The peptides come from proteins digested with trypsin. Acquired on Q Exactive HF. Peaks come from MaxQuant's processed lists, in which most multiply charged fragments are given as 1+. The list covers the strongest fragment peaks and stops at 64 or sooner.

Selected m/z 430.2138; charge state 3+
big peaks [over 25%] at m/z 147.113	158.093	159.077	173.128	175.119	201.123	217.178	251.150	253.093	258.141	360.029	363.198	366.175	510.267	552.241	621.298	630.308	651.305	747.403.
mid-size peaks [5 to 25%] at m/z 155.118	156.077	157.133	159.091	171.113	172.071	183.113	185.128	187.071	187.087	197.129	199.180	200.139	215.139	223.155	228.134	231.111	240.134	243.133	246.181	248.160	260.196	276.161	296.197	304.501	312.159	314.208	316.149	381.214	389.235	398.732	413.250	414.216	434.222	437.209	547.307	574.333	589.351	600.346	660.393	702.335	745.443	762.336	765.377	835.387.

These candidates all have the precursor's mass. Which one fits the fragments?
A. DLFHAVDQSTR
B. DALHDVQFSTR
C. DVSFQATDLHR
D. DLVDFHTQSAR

The answer is B.

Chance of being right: 0.99
Peak annotations:
175.119 y1
363.198 y3
510.267 y4
187.071 b2
437.209 b4
552.241 b5
651.305 b6
158.093 y1-NH3
621.298 y5-NH3
835.387 y7-NH3
762.336 b7-NH3
159.077 a2
366.175 int LHD